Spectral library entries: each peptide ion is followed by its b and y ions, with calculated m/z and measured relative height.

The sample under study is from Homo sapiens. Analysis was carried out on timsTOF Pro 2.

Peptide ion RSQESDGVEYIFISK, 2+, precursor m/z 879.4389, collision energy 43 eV
234.145	77	y2
347.229	68	y3
494.297	100	y4
588.274	66	b5
703.301	100	b6
770.445	72	y6
859.390	56	b8
988.433	29	b9
1055.577	24	y9
1411.649	51	b12
1524.733	10	b13

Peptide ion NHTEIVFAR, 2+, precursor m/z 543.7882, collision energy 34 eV
252.109	20	b2
393.224	19	y3
482.199	18	b4
492.293	14	y4
595.283	36	b5
605.377	36	y5
734.420	39	y6
835.467	100	y7

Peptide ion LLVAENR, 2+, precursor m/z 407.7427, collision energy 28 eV
289.162	30	y2
418.204	40	y3
489.242	100	y4
588.310	58	y5
701.394	89	y6

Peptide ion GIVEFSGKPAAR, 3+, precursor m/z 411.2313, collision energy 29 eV
343.701	86	y7^2+
414.246	66	y4
417.235	77	y8^2+
531.291	100	y10^2+
542.341	72	y5
599.362	85	y6
686.394	87	y7
833.463	60	y8
962.505	48	y9

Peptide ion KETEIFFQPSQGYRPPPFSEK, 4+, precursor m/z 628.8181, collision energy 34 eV
363.187	38	y3
488.235	30	b4
510.256	40	y4
589.304	54	y10^2+
601.319	100	b5
607.309	57	y5
653.333	43	y11^2+
696.849	69	y12^2+
704.361	21	y6
745.375	96	y13^2+
748.388	49	b6
801.414	49	y7
809.405	43	y14^2+
895.456	43	b7
1023.515	44	b8
1177.600	16	y10
1392.679	67	b12
1392.691	7	y12

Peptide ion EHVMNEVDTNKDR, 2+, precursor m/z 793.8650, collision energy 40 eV
267.109	79	b2
366.177	78	b3
497.218	100	b4
532.284	93	y4
633.331	42	y5
740.303	66	b6
847.427	59	y7
976.469	63	y8
1090.512	63	y9
1221.553	33	y10
1320.621	63	y11
1412.611	71	b12

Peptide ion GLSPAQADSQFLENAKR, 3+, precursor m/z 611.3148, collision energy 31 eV
258.145	60	b3
365.714	60	y6^2+
488.294	44	y4
604.307	44	y10^2+
617.337	37	y5
639.826	74	y11^2+
703.855	100	y12^2+
730.421	7	y6
739.373	42	y13^2+
787.900	50	y14^2+
831.416	66	y15^2+
877.489	24	y7
1092.580	18	y9
1102.516	51	b11
1207.607	46	y10
1278.644	47	y11

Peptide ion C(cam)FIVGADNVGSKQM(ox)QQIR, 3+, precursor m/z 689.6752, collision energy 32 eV
517.774	100	y8^2+
877.387	94	b8
976.456	65	b9
1033.477	74	b10
1034.541	44	y8
1091.563	77	y9
1190.631	37	y10

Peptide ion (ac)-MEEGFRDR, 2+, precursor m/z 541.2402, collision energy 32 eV
290.146	45	y2
303.101	68	b2
432.144	100	b3
593.315	55	y4
636.233	42	b5
650.337	99	y5
792.334	59	b6
907.361	65	b7
908.422	18	y7

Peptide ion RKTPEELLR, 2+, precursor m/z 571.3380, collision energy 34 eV
386.251	57	b3
401.287	87	y3
483.304	43	b4
530.330	65	y4
612.346	86	b5
659.372	81	y5
741.389	49	b6
756.425	45	y6
854.473	68	b7
857.473	100	y7
967.557	77	b8
985.568	86	y8